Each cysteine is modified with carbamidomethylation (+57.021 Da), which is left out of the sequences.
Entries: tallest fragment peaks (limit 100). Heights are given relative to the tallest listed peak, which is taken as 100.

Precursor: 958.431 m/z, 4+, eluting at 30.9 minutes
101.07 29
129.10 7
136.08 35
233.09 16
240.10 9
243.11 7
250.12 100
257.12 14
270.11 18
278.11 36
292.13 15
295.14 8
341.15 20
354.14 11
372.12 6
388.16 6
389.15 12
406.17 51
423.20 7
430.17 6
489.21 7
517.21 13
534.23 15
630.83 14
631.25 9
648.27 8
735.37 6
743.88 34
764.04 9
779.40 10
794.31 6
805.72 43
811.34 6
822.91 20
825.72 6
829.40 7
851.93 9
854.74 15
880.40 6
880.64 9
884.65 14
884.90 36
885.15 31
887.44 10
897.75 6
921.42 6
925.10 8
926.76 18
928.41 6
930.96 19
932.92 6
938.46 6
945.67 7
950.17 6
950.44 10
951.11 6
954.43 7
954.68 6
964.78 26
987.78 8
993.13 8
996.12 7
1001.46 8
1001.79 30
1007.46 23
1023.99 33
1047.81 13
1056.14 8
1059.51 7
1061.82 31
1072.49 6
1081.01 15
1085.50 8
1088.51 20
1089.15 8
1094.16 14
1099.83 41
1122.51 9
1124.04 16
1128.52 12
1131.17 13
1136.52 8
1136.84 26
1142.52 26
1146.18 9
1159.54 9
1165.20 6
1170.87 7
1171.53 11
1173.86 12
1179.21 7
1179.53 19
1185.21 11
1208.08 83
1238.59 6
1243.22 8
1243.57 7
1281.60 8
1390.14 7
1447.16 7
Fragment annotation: 101.07 imm Q; 136.08 imm Y; 243.11 int(QN); 250.12 a2; 257.12 int(QQ); 278.11 b2; 292.13 int(YQ); 388.16 b3-H2O; 389.15 b3-NH3; 406.17 b3; 517.21 b4-NH3; 534.23 b4; 630.83 y10^2; 631.25 b5-NH3; 648.27 b5; 735.37 y12-NH3^2; 743.88 y12^2; 779.40 y13^2; 794.31 b6-NH3; 811.34 b6; 822.91 y14^2; 825.72 y22^3; 854.74 y23^3; 887.44 y15^2; 897.75 y24^3; 926.76 y25^3; 930.96 y16^2; 964.78 y26^3; 1007.46 y27^3; 1023.99 y18^2; 1061.82 y28^3; 1072.49 y19-NH3^2; 1081.01 y19^2; 1099.83 y29^3; 1142.52 y30^3; 1185.21 y31^3; 1281.60 y23^2
Best match: NYQQNYQNSESGEKNEGSESAPEGQAQ[+0.9840]QRRPYR
Confidence: long shot
Other candidates: NYQQNYQNSESGEKNEGSESAPEGQAQQ[+0.9840]RRPYR (long shot); NYQQNYQNSESGEKNEGSESAPEGQ[+0.9840]AQQRRPYR (long shot)
Too few site-determining ions to place the modification firmly.
Protein match: Y-box-binding protein 1 (YBX1, P67809) | Position in protein: 157-189 | Protein's organism: Homo sapiens

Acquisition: The sample was sourced from Homo sapiens. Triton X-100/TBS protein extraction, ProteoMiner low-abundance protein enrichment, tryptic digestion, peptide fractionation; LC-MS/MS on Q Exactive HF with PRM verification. Recorded for this sample: material: bladder tissue; method: LC-MS/MS, Q Exactive HF. Proteins were subjected to digestion with trypsin. The fragmentation method was HCD.